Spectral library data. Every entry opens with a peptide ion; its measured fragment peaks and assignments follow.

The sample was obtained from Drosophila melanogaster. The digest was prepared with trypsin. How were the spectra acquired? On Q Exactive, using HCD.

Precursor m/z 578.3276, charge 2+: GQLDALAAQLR
101.071 11 immonium Q
110.072 15
120.081 15
129.066 20
129.102 12
136.076 15
141.066 9
147.113 5
152.034 11
157.134 5 int. AL-28
158.092 9 a2
169.061 45 b2-17
175.119 23 y1
185.092 8
185.128 6 int. AL
185.165 6
186.087 100 b2
187.071 5 int. DA
197.128 6
201.123 8 int. LD-28
209.140 6
229.118 11 int. LD
237.136 7
254.150 12
271.176 6 a3
288.203 7 y2
299.171 8 b3
300.154 15 int. LDA
318.129 16
371.192 5 int. DALA
397.170 5 b4-17
416.261 8 y3
487.298 28 y4
558.335 61 y5
671.419 41 y6
726.354 10
742.456 51 y7
829.471 5
857.483 66 y8
970.567 47 y9
P(correct): 99%

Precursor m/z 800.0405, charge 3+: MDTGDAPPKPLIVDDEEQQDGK
104.053 3 immonium M
120.081 2
129.102 4 y1-18
147.113 1 y1
175.119 5
201.069 1
204.134 2 y2
211.144 1
217.081 1
219.079 2 a2
226.155 2
247.074 4 b2
274.101 2
319.161 2 y3
323.207 5
348.122 1 b3
430.192 1 y4-17
447.220 1 y4
502.160 1 b5-18
514.272 1
533.344 2
590.314 1
646.427 3
702.367 1
704.322 1 y6
718.390 20
719.393 100
745.495 1
833.362 1 y7
904.457 5 y16^2
939.975 1 y17^2
948.387 2 y8
965.458 1
993.475 1
1063.414 3 y9
1134.539 1
1162.482 2 y10
1485.707 2 y13
P(correct): 99%

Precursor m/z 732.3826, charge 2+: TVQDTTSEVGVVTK
101.071 35 immonium Q
102.055 6 immonium E
110.071 9
129.102 19 y1-18
130.086 8 y1-17
136.076 5
147.113 16 y1
173.128 100 a2
175.119 5
201.123 26 b2
216.098 5 int. QD-28
226.082 6
227.066 8
227.102 6
244.093 20 int. QD
248.160 21 y2
258.145 5
298.138 6
328.113 5
329.181 7 b3
345.138 5 int. QDT
347.228 21 y3
411.151 6
429.159 5
446.296 5 y4
472.281 13
503.318 25 y5
602.388 16 y6
614.315 5
623.319 22 y12-18^2
653.305 21
692.843 5
767.332 6
818.464 22 y8
899.414 5
919.509 15 y9
1020.558 15 y10
1135.585 20 y11
1246.621 10 y12-17
1263.640 11 y12
P(correct): 99%

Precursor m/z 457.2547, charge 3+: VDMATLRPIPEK
101.071 17
104.053 30 immonium M
110.072 28
120.081 100
129.102 71 y1-18
130.086 54 y1-17
136.076 70
143.118 21
147.113 89 y1
159.091 52
169.097 32
171.076 28
171.112 22
173.128 18
175.119 51
185.165 49
186.123 18
187.107 40 y3^2
187.144 18
214.119 20
215.103 29 b2
219.080 44
227.102 24
247.074 22
260.197 26
343.174 19
373.208 69 y3
378.673 17
501.302 17
512.811 21 y9^2
516.290 25
578.332 16 y10^2
635.842 19 y11^2
702.368 80
755.462 19
783.455 16
870.484 31
898.483 31
953.576 21 y8
1024.611 26 y9
P(correct): 99%

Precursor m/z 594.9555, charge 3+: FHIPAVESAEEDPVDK
102.055 54 immonium E
110.072 18 immonium H
120.081 25 immonium F
129.102 22 y1-18
130.086 14 y1-17
131.082 18 int. SA-28
136.076 29
147.113 19 y1
159.076 13 int. SA
169.097 12 int. PA
169.134 18 int. PV-28
175.119 12
185.129 9
185.165 12
197.129 10 int. PV
199.071 12
199.181 11
201.087 12 int. AE
201.124 13
226.119 14
227.175 9
249.160 9
262.140 46 y2
285.134 69 b2
312.155 26 int. DPV
376.197 9
398.219 91 b3
458.261 100 y4
472.279 9
523.263 12
552.294 12
566.309 41 b5
573.288 20 y5
624.311 16
665.378 29 b6
702.331 24 y6
813.360 11 y7-18
831.372 28 y7
902.410 13 y8
989.442 16 y9
P(correct): 99%

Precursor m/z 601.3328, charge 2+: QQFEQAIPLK
101.071 13 a1
102.055 6 immonium E
110.071 7
120.081 40 immonium F
128.082 7
129.066 15
129.102 21 y1-18
130.086 15 y1-17
136.076 5
146.092 12
147.113 38 y1
183.149 21 int. IP-28
211.144 16 int. IP
212.103 6
239.113 11 b2-18
240.097 24 b2-17
242.150 5
257.124 7 b2
260.196 13 y2
277.118 14 int. FE
299.170 7
311.135 6 int. EQA-18
329.145 5 int. EQA
357.249 100 y3
387.165 14 b3-17
405.176 10 int. QFE
470.333 7 y4
476.213 8 int. FEQA
515.221 5 b4-18
516.208 8 b4-17
541.370 5 y5
592.326 7 prec-18^2
643.280 10 b5-18
652.401 5 y6-17
669.426 5 y6
714.319 24 b6-18
798.468 7 y7
799.412 5
827.403 15 b7-18
945.536 6 y8
P(correct): 99%